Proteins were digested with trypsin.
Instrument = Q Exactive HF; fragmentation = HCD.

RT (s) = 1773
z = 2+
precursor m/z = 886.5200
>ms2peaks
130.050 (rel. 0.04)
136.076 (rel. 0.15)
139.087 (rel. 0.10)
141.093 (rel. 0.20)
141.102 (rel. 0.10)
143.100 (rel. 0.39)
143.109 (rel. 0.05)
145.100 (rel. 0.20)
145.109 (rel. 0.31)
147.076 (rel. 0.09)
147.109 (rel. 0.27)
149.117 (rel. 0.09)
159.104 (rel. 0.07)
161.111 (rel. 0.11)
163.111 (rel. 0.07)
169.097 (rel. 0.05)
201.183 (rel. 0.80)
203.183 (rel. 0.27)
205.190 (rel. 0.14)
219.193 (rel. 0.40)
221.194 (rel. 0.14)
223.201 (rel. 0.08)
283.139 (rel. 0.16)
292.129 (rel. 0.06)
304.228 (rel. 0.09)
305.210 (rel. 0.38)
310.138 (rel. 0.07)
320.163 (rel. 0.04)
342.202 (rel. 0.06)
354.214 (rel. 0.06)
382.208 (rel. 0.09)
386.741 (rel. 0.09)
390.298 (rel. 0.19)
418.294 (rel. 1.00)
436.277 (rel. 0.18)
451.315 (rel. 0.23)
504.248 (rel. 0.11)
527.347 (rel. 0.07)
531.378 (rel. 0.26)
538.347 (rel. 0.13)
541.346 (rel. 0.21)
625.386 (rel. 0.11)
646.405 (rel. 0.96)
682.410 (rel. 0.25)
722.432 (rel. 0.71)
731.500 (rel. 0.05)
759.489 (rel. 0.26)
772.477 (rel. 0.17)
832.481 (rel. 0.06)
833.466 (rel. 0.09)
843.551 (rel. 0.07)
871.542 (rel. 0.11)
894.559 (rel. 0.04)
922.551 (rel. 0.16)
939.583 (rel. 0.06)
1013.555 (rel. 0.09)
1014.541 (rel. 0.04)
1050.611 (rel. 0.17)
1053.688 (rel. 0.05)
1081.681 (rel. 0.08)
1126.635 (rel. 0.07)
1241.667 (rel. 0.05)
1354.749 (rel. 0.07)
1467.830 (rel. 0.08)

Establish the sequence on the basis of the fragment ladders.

Neutral mass 1771.025 Da (precursor m/z 886.5200, 2+).

y ladder (C-terminus first), start = water + proton (19.018):
y1 451.315: +432.297 = K(+304.21)
y2 538.347: +87.032 = S
y3 625.386: +87.039 = S
y4 722.432: +97.046 = P
y6 1013.555: +291.123 = a gap (could be Q + Y, in either order)
y7 1126.635: +113.080 = L/I
y8 1241.667: +115.032 = D
y9 1354.749: +113.082 = L/I
Between the last y ion and the whole peptide (MH+): 417.28 = L/I with the terminal +304.21

b ladder, starting at 1.007 for a proton, read from the N-terminus:
b1 418.294: +417.287 = L/I with the terminal +304.21
b2 531.378: +113.084 = L/I
b3 646.405: +115.027 = D
b4 759.489: +113.084 = L/I
b5 922.551: +163.062 = Y
b6 1050.611: +128.060 = Q

The spectrum matches [+304.2054]-IIDIYQPSSK[+304.2054], whose calculated mass is 1771.034 Da. These steps cannot tell L from I.

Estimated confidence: 99%
Peak assignments: 451.315 y1 | 538.347 y2 | 625.386 y3 | 722.432 y4 | 1013.555 y6 | 1126.635 y7 | 1241.667 y8 | 1354.749 y9 | 418.294 b1 | 531.378 b2 | 646.405 b3 | 759.489 b4 | 922.551 b5 | 1050.611 b6 | 832.481 y5-H2O | 833.466 y5-NH3 | 390.298 a1 | 894.559 a5 | 292.129 YQ internal | 342.202 IDI internal | 136.076 imm(Y) | 305.210 whole tag